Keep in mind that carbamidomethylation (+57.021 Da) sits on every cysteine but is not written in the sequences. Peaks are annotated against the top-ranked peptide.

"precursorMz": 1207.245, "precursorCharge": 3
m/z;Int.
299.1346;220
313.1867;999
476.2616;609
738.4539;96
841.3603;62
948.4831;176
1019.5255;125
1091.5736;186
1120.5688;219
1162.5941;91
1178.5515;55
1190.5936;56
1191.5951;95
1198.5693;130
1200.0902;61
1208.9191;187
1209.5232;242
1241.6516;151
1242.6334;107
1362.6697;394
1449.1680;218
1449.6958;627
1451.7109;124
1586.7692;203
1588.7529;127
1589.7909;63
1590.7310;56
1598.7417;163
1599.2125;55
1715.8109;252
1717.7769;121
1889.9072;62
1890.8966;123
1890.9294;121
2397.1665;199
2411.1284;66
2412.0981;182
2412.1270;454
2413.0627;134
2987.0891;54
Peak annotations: int. PNS (299.1346), b3+ (313.1867), y4+ (476.2616), y9+ (948.4831), y10+ (1019.5255), y11+ (1120.5688), b13-H2O+ (1190.5936), y12+ (1191.5951), y14+ (1362.6697), y15+ (1449.6958), y16+ (1586.7692), y33-H2O++ (1588.7529), y17+ (1715.8109), b25-H2O+ (2411.1284), b25-NH3+ (2412.0981), y24+ (2412.1270)
Assignment: IQALPNSPGTSAAPEGEANVEHSGNATAGSTQVPFGR (90%)
Chemical formula: C152H239N47O56; Theoretical neutral mass: 3618.7299 Da; Matched intensity: 63%; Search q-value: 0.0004; From protein: non-specific serine/threonine protein kinase (A0A3Q0KH75); Position in protein: 322-358; Stretches of unproven order: I1-A3, L4-A13, P14-V20, G24-N25, G29-V33, P34-R37

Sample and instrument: The sample was taken from Schistosoma mansoni. Recorded for this sample: material: male head; time: adult, 45 days after mouse infection; sex: male. The digest was prepared with trypsin.